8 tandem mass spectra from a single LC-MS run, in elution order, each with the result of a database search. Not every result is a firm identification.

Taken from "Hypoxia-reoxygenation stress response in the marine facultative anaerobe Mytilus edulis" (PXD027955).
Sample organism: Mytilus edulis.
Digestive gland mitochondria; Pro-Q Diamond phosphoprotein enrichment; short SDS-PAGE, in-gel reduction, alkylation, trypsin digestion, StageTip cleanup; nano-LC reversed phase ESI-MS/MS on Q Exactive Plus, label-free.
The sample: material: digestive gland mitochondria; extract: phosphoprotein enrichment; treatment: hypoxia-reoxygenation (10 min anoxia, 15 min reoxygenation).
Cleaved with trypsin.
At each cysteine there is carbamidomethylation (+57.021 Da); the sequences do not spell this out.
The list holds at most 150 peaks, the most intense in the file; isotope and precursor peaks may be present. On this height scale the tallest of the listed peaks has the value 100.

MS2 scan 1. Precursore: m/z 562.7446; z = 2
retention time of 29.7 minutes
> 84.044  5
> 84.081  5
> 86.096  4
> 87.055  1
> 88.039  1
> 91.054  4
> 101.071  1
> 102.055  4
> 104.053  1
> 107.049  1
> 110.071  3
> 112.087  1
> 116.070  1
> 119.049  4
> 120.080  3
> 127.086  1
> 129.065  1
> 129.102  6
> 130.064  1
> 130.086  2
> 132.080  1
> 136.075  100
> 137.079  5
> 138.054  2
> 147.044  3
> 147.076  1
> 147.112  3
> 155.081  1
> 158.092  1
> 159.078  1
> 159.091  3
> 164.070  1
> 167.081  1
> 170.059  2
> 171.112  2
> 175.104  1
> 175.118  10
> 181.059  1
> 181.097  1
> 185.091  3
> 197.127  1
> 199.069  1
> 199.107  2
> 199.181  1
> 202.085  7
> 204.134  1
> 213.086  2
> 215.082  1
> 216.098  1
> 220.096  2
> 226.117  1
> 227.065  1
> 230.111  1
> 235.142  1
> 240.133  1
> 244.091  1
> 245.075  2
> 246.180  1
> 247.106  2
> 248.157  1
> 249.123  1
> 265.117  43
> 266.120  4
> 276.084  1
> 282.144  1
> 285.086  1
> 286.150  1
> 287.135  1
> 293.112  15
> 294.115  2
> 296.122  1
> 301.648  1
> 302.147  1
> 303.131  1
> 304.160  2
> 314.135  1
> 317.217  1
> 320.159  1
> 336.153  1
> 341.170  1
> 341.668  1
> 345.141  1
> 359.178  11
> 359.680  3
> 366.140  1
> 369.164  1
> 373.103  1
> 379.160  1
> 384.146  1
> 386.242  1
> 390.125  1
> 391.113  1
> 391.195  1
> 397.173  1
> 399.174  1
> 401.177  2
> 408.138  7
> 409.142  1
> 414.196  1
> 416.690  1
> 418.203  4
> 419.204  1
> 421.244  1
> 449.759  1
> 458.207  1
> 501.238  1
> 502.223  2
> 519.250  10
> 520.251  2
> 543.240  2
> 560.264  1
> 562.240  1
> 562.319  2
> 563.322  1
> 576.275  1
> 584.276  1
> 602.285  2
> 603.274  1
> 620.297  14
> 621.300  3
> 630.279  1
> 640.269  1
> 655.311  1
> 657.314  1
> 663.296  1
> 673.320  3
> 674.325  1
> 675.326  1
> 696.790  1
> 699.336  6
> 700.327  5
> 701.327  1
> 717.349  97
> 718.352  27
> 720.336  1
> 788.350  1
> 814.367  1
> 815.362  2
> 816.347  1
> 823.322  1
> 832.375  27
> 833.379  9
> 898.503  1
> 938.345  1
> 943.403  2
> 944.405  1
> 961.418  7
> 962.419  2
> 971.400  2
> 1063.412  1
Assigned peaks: y1 = 175.118; y2 = 304.160; y3 = 418.203; y4 = 519.250; y5 = 620.297; y6 = 717.349; y6 2+ = 359.178; y7 = 832.375; y7 2+ = 416.690; y8 = 961.418; b2 = 293.112; b3 = 408.138; y1-NH3 = 158.092; y2-H2O = 286.150; y2-NH3 = 287.135; y3-NH3 = 401.177; y4-H2O = 501.238; y4-NH3 = 502.223; y5-H2O = 602.285; y5-NH3 = 603.274; y5-H2O 2+ = 301.648; y6-H2O = 699.336; y6-NH3 = 700.327; y7-H2O = 814.367; y8-H2O = 943.403; b3-H2O = 390.125; a2 = 265.117; int PT-CO = 171.112; int PT-H2O = 181.097; int DP-CO = 185.091; int PT = 199.107; int DP = 213.086; int TN = 216.098; int ED-H2O = 227.065; int NE = 244.091; int ED = 245.075; int DPT-H2O = 296.122; int DPT = 314.135; int TNE = 345.141; int PTTN = 414.196; int PTTNE = 543.240; immonium E-H2O = 84.044; immonium N = 87.055; immonium D = 88.039; immonium E = 102.055; immonium R-NH3 = 112.087; immonium Y = 136.075; immonium Y iso1 = 137.079; a2 iso1 = 266.120; b2 iso1 = 294.115; y6 2+ iso1 = 359.680; b3 iso1 = 409.142; y3 iso1 = 419.204; y4 iso1 = 520.251; y5 iso1 = 621.300; y6-NH3 iso1 = 701.327; y6 iso1 = 718.352; y7 iso1 = 833.379; y8-H2O iso1 = 944.405; y8 iso1 = 962.419
Candidate sequences:
1. YEDPTTNER (99%)
Mass error: -3.1 ppm
Backbone bonds with an ion: 8 of 8
Taxon: Mytilus edulis

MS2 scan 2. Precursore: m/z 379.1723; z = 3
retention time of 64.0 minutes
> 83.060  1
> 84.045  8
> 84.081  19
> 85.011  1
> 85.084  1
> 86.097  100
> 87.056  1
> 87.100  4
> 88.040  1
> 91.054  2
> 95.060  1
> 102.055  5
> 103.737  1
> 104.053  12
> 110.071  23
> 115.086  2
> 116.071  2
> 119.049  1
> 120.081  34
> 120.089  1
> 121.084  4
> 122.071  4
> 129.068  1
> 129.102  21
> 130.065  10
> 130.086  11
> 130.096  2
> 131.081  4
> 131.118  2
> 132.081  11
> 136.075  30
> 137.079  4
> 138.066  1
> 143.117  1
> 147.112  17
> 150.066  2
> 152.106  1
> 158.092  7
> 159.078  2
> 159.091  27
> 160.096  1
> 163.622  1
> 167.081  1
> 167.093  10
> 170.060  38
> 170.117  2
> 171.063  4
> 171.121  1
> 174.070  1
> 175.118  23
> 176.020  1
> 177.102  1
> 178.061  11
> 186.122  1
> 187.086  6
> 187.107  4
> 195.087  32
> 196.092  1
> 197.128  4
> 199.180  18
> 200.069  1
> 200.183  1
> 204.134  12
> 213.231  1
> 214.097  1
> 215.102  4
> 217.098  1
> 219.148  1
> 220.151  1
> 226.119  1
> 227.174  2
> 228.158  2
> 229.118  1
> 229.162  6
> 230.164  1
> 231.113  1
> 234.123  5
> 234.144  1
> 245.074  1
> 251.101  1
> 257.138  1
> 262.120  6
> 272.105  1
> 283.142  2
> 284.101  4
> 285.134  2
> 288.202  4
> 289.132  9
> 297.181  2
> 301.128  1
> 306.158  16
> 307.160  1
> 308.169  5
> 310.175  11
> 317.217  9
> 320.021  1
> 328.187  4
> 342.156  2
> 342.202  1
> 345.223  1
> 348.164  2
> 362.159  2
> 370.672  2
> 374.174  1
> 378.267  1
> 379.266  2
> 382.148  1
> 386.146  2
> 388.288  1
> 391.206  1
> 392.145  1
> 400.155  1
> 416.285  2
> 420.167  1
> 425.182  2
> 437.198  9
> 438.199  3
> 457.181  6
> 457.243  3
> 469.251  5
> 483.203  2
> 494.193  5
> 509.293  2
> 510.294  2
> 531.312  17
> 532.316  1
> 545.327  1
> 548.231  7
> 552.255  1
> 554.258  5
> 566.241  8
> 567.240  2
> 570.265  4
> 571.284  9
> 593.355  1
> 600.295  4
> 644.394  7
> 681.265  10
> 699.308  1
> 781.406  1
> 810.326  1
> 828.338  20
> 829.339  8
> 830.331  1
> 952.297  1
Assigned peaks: y1 = 175.118; y2 = 306.158; y3 = 437.198; y4 = 566.241; y5 = 681.265; y6 = 828.338; y7 2+ = 483.203; b3 = 308.169; b5 = 570.265; b6 = 699.308; y1-NH3 = 158.092; y2-NH3 = 289.132; y3-NH3 = 420.167; y4-H2O = 548.231; y6-H2O = 810.326; b5-H2O = 552.255; a2 = 143.117; int GHF = 342.156; int FDE = 392.145; int GHFD = 457.181; immonium E-H2O = 84.045; immonium L/I = 86.097; immonium D = 88.040; immonium E = 102.055; immonium M = 104.053; immonium H = 110.071; immonium F = 120.081; immonium L/I iso1 = 87.100; immonium F iso1 = 121.084; y2 iso1 = 307.160; y3 iso1 = 438.199; y4 iso1 = 567.240; y6 iso1 = 829.339
Candidate sequences:
1. LGHFDEMMR (99%)
Mass error: +0.0 ppm
Backbone bonds with an ion: 7 of 8
Taxon: Mytilus edulis

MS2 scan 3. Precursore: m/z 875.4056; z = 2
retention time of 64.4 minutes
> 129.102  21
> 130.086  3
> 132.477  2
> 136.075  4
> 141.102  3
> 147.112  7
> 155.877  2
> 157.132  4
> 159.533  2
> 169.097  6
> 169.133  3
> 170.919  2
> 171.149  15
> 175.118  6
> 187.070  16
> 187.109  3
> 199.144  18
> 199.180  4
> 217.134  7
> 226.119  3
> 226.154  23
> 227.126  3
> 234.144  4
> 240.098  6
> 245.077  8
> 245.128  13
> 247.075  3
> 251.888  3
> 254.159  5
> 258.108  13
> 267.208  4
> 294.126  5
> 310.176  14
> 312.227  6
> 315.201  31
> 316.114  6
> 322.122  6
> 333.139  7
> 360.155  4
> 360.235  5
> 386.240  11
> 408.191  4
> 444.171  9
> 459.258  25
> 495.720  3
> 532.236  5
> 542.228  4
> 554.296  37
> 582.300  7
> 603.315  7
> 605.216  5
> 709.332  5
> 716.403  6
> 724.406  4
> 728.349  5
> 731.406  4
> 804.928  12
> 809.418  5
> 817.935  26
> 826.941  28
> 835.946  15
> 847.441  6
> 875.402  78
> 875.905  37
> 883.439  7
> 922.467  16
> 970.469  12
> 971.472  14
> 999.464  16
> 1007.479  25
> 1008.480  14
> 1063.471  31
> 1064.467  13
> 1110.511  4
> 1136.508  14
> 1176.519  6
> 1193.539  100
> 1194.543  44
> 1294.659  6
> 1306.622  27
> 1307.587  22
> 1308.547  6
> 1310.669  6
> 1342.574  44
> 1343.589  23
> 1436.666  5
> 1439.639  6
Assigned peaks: y1 = 147.112; y2 = 234.144; y4 = 459.258; y10 = 1063.471; y10 2+ = 532.236; b2 = 199.144; b3 = 312.227; b11 = 1176.519; y1-H2O = 129.102; y1-NH3 = 130.086; y10-CH4SO = 999.464; a2 = 171.149; p 2+ = 875.402; p 2+ iso1 = 875.905; y10 iso1 = 1064.467
Candidate sequences:
1. VVLMDEPSTGM[Oxidation]DPQSK (90%)
Mass error: +0.3 ppm
Backbone bonds with an ion: 7 of 15

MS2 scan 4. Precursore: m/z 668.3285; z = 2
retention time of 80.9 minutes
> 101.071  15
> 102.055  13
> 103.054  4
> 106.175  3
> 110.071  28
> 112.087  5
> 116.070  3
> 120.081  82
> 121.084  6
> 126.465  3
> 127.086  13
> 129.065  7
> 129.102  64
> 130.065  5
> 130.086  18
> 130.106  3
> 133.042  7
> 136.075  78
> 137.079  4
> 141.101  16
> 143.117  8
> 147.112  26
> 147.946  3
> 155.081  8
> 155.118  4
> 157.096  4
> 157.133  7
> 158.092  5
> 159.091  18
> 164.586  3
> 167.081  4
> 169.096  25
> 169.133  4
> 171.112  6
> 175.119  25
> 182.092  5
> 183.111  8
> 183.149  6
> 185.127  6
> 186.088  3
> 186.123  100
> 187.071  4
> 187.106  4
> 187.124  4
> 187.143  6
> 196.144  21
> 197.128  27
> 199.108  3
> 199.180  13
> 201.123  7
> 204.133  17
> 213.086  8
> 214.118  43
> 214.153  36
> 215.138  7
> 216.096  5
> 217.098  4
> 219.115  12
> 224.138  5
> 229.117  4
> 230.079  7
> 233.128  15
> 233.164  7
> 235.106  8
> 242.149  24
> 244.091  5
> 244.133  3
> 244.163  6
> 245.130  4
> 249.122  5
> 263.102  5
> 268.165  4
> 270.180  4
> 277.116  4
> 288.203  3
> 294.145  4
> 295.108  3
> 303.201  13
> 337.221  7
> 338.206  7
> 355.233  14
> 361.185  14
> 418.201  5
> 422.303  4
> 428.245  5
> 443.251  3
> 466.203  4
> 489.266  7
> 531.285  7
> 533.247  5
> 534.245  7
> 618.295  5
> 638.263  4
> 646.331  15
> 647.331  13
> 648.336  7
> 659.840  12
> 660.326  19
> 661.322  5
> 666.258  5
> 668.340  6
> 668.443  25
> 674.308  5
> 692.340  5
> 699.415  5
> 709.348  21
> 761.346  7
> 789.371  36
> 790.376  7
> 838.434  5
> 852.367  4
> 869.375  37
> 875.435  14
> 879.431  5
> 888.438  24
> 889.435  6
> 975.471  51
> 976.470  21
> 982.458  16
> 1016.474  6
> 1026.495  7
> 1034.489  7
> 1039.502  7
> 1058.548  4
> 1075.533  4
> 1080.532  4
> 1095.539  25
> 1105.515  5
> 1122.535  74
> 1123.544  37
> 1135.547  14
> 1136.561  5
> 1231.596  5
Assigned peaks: y1 = 175.119; y3 = 418.201; y4 = 531.285; y5 = 660.326; y6 = 789.371; y7 = 888.438; y8 = 975.471; y9 = 1122.535; b2 = 214.118; b3 = 361.185; y1-NH3 = 158.092; y9-NH3 = 1105.515; a2 = 186.123; immonium E = 102.055; immonium R-NH3 = 112.087; immonium F = 120.081; immonium F iso1 = 121.084; a2 iso1 = 187.124; y6 iso1 = 790.376; y7 iso1 = 889.435; y8 iso1 = 976.470; y9 iso1 = 1123.544
Candidate sequences:
1. NVFSVEEINER (99%)
Mass error: -3.1 ppm
Backbone bonds with an ion: 8 of 10
Probable co-eluting peptide: QILICGYGEVGK (2+, m/z 668.85): y1 = 147.112; y2 = 204.133; b2 = 242.149; y3 = 303.201; b3 = 355.233; y5 = 489.266; y7 = 709.348; y8 = 869.375; y9 = 982.458; b9 = 1034.489; y10 = 1095.539

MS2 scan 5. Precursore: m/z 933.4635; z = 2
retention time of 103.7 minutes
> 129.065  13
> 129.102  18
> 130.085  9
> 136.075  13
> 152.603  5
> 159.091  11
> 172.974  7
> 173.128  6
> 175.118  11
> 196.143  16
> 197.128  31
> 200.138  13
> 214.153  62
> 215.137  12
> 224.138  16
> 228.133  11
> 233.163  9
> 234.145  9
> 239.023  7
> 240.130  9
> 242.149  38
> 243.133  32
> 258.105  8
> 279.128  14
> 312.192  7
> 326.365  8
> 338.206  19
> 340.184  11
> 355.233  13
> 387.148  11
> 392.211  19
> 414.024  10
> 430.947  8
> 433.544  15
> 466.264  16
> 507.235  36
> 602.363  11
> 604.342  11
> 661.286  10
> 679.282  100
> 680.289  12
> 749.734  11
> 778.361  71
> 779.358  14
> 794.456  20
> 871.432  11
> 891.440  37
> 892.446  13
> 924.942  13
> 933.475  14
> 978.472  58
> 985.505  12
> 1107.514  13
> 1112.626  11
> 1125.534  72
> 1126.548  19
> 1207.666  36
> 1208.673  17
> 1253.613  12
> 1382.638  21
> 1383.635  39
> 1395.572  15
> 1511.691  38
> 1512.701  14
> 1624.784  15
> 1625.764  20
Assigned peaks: y2 = 234.145; y4 = 392.211; y5 = 507.235; y7 = 679.282; y8 = 778.361; y9 = 891.440; y10 = 978.472; y11 = 1125.534; y12 = 1253.613; y13 = 1382.638; y14 = 1511.691; y15 = 1624.784; b2 = 242.149; b3 = 355.233; y1-H2O = 129.102; y1-NH3 = 130.085; y7-H2O = 661.286; y11-H2O = 1107.514; b2-H2O = 224.138; b3-NH3 = 338.206; b4-H2O = 466.264; b7-NH3 = 871.432; a2 = 214.153; p-NH3 2+ = 924.942; int LE-CO = 215.137; int LE = 243.133; int EQ = 258.105; int EEQ = 387.148; y7 iso1 = 680.289; y8 iso1 = 779.358; y9 iso1 = 892.446; y14 iso1 = 1512.701
Candidate sequences:
1. QILEEQFSIVGDDGTSK (99%)
Mass error: +3.8 ppm
Backbone bonds with an ion: 12 of 16
Taxon: Mytilus edulis

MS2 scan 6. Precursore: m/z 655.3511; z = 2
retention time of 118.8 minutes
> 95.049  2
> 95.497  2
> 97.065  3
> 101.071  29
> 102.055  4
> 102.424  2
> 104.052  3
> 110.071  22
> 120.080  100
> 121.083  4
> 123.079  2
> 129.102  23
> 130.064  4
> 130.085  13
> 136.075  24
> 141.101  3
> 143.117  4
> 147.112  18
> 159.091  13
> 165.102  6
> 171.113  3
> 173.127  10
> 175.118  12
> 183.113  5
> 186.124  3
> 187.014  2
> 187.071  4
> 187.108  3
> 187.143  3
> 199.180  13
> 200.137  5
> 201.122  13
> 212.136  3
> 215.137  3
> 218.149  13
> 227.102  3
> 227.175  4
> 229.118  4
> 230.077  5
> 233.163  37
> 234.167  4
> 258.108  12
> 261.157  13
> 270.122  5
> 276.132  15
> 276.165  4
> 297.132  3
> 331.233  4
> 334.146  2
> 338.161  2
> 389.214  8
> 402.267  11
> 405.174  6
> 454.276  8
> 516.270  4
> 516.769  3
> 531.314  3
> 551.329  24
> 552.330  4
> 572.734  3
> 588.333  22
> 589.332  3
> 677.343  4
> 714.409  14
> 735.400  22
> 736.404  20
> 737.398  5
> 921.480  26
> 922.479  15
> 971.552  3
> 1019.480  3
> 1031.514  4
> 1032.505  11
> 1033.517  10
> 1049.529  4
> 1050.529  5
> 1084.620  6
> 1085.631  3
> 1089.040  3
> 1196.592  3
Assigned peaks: y1 = 147.112; y2 = 218.149; y3 = 331.233; y4 = 402.267; y5 = 531.314; y6 = 588.333; y7 = 735.400; y8 = 921.480; y9 = 1049.529; y10 = 1196.592; b2 = 261.157; b3 = 389.214; y1-H2O = 129.102; y1-NH3 = 130.085; y2-H2O = 200.137; y2-NH3 = 201.122; y9-H2O = 1031.514; y9-NH3 = 1032.505; y9-H2O 2+ = 516.270; a2 = 233.163; int GE = 187.071; int GEA = 258.108; int FQ = 276.132; int FGEA = 405.174; immonium Q = 101.071; immonium E = 102.055; immonium F = 120.080; immonium W = 159.091; immonium F iso1 = 121.083; a2 iso1 = 234.167; y9-H2O 2+ iso1 = 516.769; y6 iso1 = 589.332; y7 iso1 = 736.404; y8 iso1 = 922.479; y9-NH3 iso1 = 1033.517; y9 iso1 = 1050.529
Candidate sequences:
1. IFQWFGEALAK (99%)
Mass error: +0.8 ppm
Backbone bonds with an ion: 10 of 10

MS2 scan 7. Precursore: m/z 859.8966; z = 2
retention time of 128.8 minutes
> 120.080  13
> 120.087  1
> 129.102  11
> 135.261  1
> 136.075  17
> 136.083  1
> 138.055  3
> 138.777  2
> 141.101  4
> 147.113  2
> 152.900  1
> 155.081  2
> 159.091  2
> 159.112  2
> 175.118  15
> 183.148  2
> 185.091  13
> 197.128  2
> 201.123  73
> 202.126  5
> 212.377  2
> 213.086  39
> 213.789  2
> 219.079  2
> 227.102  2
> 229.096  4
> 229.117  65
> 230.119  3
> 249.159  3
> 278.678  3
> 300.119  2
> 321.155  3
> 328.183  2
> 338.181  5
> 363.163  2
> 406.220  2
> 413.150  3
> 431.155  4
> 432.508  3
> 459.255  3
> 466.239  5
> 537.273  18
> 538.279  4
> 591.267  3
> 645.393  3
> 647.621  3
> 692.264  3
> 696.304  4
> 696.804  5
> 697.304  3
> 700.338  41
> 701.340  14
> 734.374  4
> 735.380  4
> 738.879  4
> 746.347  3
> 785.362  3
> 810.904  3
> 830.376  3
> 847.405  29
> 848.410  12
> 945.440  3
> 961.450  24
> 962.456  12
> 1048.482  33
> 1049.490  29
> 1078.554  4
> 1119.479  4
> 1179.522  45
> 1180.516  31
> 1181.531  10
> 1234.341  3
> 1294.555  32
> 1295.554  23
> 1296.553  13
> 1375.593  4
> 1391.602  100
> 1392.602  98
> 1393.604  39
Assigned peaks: y1 = 175.118; y2 = 338.181; y3 = 466.239; y4 = 537.273; y5 = 700.338; y6 = 847.405; y7 = 961.450; y8 = 1048.482; y9 = 1179.522; y10 = 1294.555; y11 = 1391.602; y11 2+ = 696.304; b2 = 229.117; b3 = 328.183; y2-NH3 = 321.155; y6-NH3 = 830.376; a2 = 201.123; int PD-CO = 185.091; int VP = 197.128; int PD = 213.086; int MS = 219.079; int YAQ = 363.163; int PDMS = 431.155; int PDMSNF = 692.264; immonium F = 120.080; immonium Y = 136.075; a2 iso1 = 202.126; b2 iso1 = 230.119; y4 iso1 = 538.279; y11 2+ iso1 = 696.804; y11 2+ iso2 = 697.304; y5 iso1 = 701.340; y6 iso1 = 848.410; y7 iso1 = 962.456; y8 iso1 = 1049.490; y9 iso1 = 1180.516; y10 iso1 = 1295.554; y10 iso2 = 1296.553; y11 iso1 = 1392.602; y11 iso2 = 1393.604
Candidate sequences:
1. DLVPDMSNFYAQYR (99%)
Mass error: +1.0 ppm
Backbone bonds with an ion: 12 of 13

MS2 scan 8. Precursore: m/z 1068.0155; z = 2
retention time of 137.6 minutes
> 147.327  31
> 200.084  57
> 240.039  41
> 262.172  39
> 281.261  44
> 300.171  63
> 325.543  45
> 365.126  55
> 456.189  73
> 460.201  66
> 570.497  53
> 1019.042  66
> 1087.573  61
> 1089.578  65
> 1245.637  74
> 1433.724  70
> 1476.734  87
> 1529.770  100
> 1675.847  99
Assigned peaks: y10 = 1087.573; y12 = 1245.637; y16 = 1675.847; b2 = 300.171; b3 = 460.201; int CFG = 365.126
Candidate sequences:
1. IWCFGPEGTGPNLLMDVTK (60%)